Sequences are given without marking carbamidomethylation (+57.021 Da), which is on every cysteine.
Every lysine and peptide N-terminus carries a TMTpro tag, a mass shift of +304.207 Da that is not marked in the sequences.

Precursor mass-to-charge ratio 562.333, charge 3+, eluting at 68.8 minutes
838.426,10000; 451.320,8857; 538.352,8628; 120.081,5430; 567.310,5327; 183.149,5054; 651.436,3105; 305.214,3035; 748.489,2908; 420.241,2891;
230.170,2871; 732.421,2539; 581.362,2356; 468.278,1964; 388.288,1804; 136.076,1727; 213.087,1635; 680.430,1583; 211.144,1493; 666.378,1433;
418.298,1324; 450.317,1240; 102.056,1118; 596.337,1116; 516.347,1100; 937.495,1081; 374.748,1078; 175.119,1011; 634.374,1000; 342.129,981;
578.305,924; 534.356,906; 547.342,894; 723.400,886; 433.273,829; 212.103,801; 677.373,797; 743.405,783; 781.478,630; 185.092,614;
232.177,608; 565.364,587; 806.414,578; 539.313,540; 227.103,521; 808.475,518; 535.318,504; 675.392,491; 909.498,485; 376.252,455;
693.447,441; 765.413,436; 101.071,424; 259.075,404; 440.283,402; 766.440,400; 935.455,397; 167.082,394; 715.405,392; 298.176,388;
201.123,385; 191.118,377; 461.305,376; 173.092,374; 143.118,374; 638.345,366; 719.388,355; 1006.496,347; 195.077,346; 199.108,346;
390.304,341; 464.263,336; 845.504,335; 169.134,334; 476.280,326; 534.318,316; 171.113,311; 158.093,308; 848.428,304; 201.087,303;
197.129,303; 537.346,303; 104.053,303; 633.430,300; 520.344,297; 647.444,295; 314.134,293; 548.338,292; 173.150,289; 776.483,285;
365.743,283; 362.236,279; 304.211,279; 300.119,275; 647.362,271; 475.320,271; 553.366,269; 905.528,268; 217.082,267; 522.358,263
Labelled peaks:
  451.320 y1 +K
  538.352 y2 +S
  651.436 y3 +L
  748.489 y4 +P
  374.748 y4++
  420.241 b1 +D
  567.310 b2 +F
  666.378 b3 +V
  723.400 b4 +G
  838.426 b5 +D
  937.495 b6 +V
  520.344 y2-H2O
  633.430 y3-H2O
  365.743 y4-H2O++
  539.313 a2
  909.498 a6
  169.134 internal VP-CO
  183.149 internal PL-CO
  197.129 internal VP
  201.123 internal LS
  211.144 internal PL
  298.176 internal PLS
  120.081 F immonium
  305.214 cleaved tag
Candidates, best first: {"DFVGDVPLSK": 0.99}
Elemental formula: C65[13C]14H127N13[15N]4O22
Share of listed intensity explained: 56%
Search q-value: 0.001
Organism: Arabidopsis thaliana
Order not fixed by the main ion series: none

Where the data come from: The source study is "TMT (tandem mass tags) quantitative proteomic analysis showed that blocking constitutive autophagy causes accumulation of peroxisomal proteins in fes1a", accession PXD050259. The sample was taken from Arabidopsis thaliana. Recorded for this sample: material: seedlings; medium: MS solid medium. Protease: trypsin. Spectra were recorded on Q Exactive HF using HCD fragmentation.